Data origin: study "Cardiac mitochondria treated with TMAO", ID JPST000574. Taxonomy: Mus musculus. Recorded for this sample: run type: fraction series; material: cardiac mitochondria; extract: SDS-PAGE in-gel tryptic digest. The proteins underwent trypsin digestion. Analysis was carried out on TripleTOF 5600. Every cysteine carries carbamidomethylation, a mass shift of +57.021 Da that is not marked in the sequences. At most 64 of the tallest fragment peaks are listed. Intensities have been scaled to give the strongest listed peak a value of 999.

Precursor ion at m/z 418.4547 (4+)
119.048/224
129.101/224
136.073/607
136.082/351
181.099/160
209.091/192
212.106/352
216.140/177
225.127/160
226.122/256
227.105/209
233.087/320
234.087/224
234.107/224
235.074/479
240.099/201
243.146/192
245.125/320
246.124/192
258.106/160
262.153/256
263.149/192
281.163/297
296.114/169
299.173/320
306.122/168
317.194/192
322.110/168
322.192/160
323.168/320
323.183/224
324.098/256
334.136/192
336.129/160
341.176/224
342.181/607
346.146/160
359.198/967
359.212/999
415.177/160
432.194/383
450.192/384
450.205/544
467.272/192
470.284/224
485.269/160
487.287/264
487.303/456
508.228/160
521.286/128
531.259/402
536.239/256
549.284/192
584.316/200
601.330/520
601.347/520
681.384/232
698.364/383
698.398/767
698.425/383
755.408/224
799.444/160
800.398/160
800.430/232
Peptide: KSM(ox)SVYCTPNKPSR (near certain)
Modifications: oxidation on M3 | Molecular formula: C69H115N21O23S2 | Mass error: -1.1 ppm | Intensity explained: 28% | Bonds covered: 6 of 13 | Protein match: Sarcoplasmic/endoplasmic reticulum calcium ATPase 2 (Atp2a2, O55143) | Precursor neutral mass: 1669.790 Da | Order not shown by the fragments: K1-S4, V5-C7, K11-P12, S13-R14
Fragment matches:
119.048/224 unknown
129.101/224 unknown
136.073/607 unknown
136.082/351 unknown
181.099/160 unknown
209.091/192 unknown
212.106/352 unknown
216.140/177 unknown
225.127/160 unknown
226.122/256 unknown
227.105/209 unknown
233.087/320 unknown
234.087/224 unknown
234.107/224 unknown
235.074/479 unknown
240.099/201 unknown
243.146/192 unknown
245.125/320 y2-NH3
246.124/192 unknown
258.106/160 unknown
262.153/256 y2
263.149/192 unknown
281.163/297 unknown
296.114/169 unknown
299.173/320 b3-CH4SO
306.122/168 unknown
317.194/192 unknown
322.110/168 int. SM(ox)S
322.192/160 unknown
323.168/320 unknown
323.183/224 unknown
324.098/256 unknown
334.136/192 unknown
336.129/160 unknown
341.176/224 unknown
342.181/607 y3-NH3
346.146/160 b3-NH3
359.198/967 unknown
359.212/999 unknown
415.177/160 unknown
432.194/383 b4-H2O
450.192/384 unknown
450.205/544 b4
467.272/192 unknown
470.284/224 unknown
485.269/160 unknown
487.287/264 unknown
487.303/456 y4
508.228/160 unknown
521.286/128 unknown
531.259/402 b5-H2O
536.239/256 unknown
549.284/192 unknown
584.316/200 y5-NH3
601.330/520 unknown
601.347/520 y5
681.384/232 unknown
698.364/383 unknown
698.398/767 y6
698.425/383 unknown
755.408/224 unknown
799.444/160 y7
800.398/160 unknown
800.430/232 unknown